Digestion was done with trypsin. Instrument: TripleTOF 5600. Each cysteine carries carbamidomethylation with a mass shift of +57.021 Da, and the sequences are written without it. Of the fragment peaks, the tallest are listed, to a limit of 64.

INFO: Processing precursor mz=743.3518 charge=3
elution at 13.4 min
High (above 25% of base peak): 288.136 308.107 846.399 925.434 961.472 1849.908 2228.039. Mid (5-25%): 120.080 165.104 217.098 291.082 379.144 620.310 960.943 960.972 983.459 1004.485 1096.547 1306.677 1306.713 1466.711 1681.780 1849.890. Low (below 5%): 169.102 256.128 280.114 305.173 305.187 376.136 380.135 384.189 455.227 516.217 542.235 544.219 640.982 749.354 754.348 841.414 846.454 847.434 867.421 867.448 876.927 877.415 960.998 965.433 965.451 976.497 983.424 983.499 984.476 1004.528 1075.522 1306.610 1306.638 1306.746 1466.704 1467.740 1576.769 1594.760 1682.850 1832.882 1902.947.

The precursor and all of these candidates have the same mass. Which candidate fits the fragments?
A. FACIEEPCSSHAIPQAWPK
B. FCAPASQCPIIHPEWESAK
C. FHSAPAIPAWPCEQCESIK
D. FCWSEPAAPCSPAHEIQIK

Result: B, FCAPASQCPIIHPEWESAK.

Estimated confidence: confident
Peak assignments: y3 +SAK at 305.187 | y5 +WE at 620.310 | y6 +E at 749.354 | y7 +P at 846.399 | y8 +H at 983.459 | y9 +I at 1096.547 | y11 +PI at 1306.677 | y12 +C at 1466.711 | y13 +Q at 1594.760 | y14 +S at 1681.780 | y14^2+ at 841.414 | y15^2+ +A at 876.927 | y16 +P at 1849.890 | y16^2+ at 925.434 | y17^2+ +A at 960.972 | y17^3+ at 640.982 | b2 +FC at 308.107 | b3 +A at 379.144 | y8-18 at 965.451 | y13-18 at 1576.769 | y16-17 at 1832.882 | y17-18 at 1902.947 | a2 at 280.114 | precursor at 2228.039 | internal-PAS at 256.128 | internal-PASQ at 384.189 | internal-PASQC at 544.219 | F immonium at 120.080 | y17^2+ isotope at 961.472